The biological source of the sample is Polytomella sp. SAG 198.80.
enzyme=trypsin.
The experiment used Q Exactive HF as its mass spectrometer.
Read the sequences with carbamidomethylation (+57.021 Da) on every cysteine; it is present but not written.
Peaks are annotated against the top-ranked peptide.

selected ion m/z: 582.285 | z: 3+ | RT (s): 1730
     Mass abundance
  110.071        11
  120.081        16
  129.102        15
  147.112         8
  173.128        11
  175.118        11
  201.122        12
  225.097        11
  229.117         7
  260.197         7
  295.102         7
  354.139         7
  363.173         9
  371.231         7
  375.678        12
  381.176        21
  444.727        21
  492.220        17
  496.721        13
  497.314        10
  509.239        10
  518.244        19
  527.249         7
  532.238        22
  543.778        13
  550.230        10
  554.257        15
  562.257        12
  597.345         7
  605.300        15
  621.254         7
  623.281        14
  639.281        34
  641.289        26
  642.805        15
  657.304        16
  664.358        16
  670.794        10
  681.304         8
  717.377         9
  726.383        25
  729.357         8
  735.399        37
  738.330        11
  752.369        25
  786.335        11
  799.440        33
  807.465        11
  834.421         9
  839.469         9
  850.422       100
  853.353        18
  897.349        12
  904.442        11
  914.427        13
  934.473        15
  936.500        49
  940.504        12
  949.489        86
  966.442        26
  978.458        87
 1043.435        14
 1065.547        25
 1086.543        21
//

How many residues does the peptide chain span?
It has 15 residues.

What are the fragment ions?
147.112: y1 +K, 260.197: y2 +L, 664.358: y5 +FEQ, 735.399: y6 +A, 850.422: y7 +D, 949.489: y8 +V, 1086.543: y9 +H, 543.778: y9^2, 129.102: y1-H2O, 371.231: y3-NH3, 717.377: y6-H2O, 642.805: y11-H2O^2, 225.097: b2-H2O, 554.257: b5-H2O, 641.289: b6-H2O, 496.721: b9-H2O^2, 532.238: b10-H2O^2, 670.794: b12-NH3^2, 354.139: internal-ESH, 110.071: H immonium, 120.081: F immonium

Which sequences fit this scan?
1. QNSIESHVDAFEQLK (99%)

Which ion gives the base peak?
For m/z 850.422, the assignment is y7: the last 7 residues (DAFEQLK), charge 1+.